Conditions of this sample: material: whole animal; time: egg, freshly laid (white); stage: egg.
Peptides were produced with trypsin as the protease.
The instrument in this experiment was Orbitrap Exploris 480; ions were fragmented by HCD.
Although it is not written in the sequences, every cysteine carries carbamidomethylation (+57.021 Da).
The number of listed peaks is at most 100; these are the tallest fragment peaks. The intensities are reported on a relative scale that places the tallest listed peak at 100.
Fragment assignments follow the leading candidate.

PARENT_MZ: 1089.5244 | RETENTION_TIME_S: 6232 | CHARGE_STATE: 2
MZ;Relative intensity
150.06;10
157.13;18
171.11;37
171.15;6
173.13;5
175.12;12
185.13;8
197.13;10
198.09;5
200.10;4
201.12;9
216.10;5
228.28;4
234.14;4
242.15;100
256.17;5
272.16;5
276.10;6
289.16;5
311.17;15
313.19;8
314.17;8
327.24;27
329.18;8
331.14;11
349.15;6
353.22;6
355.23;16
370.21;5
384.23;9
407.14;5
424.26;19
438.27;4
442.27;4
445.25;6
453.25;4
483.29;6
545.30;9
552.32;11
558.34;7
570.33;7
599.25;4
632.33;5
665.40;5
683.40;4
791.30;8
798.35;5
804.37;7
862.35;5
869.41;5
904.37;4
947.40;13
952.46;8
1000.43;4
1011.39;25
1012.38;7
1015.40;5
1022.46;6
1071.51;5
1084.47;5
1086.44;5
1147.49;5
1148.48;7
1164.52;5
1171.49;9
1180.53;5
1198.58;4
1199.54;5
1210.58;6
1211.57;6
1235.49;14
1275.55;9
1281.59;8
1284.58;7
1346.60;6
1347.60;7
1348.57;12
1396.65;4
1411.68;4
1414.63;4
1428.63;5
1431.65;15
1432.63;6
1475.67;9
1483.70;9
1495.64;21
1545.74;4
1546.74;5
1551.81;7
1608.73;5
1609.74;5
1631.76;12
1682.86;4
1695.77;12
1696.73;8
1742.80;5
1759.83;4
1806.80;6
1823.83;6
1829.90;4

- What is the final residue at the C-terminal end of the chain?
  M, methionine.

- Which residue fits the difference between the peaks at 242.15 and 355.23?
  The interval measures 113.08 and matches leucine or isoleucine (L/I), residue mass 113.08.

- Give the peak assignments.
  150.06 [y1]; 349.15 [y3]; 1011.39 [y9]; 1235.49 [y11]; 1348.57 [y12]; 1495.64 [y13]; 1608.73 [y14]; 1695.77 [y15]; 1823.83 [y16]; 171.11 [b2]; 242.15 [b3]; 355.23 [b4]; 483.29 [b5]; 570.33 [b6]; 683.40 [b7]; 1551.81 [b15]; 1682.86 [b16]; 1829.90 [b17]; 331.14 [y3-H2O]; 947.40 [y9-CH4SO]; 1171.49 [y11-CH4SO]; 1284.58 [y12-CH4SO]; 1431.65 [y13-CH4SO]; 1631.76 [y15-CH4SO]; 1759.83 [y16-CH4SO]; 1806.80 [y16-NH3]; 552.32 [b6-H2O]; 665.40 [b7-H2O]; 327.24 [a4]; 256.17 [internal AAI]; 311.17 [internal IQS-H2O]; 313.19 [internal AIQ]; 329.18 [internal IQS]; 384.23 [internal AAIQ]; 407.14 [internal MM(ox)Q]; 442.27 [internal IQSI]; 1609.74 [y14 isotope]

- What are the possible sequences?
  VAAIQSIFISHPTGEMM(ox)QAM (confidence 95%); alternatively VAAIQSIFISHPTGEM(ox)MQAM (confidence 5%)
These differ only in where the modification sits.

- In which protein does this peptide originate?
  Vitellogenin (VG, Q27309), residues 705 to 724 (other genes whose proteins hold it: 1).